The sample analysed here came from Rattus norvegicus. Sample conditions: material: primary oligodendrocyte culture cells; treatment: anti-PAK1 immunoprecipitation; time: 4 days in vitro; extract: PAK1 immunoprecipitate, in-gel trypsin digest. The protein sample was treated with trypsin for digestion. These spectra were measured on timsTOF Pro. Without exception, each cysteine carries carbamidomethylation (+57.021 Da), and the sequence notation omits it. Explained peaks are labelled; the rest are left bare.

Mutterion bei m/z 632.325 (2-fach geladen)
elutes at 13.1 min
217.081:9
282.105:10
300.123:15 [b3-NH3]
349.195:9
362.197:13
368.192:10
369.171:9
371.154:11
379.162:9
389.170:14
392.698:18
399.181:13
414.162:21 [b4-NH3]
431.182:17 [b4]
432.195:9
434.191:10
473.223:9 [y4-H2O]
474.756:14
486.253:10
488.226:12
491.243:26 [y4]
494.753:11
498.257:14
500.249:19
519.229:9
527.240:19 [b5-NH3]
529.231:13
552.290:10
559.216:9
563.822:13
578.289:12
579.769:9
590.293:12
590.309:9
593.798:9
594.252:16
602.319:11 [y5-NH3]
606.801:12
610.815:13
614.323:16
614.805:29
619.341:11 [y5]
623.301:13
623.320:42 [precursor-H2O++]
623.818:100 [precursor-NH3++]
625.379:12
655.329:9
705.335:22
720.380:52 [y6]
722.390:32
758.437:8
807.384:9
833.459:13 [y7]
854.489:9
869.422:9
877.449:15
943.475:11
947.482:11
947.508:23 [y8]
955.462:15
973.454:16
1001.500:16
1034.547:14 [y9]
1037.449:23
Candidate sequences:
#1 QTSNITKSEQK | 0.99
Modifications: none
Elemental formula: C51H90N16O21
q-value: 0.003
From protein: Serine/threonine-protein kinase PAK 1 (Pak1, P35465)
Location: 108-118
Measured neutral mass: 1262.635 Da
Residues the ladder does not order: Q1-T2, S8-K11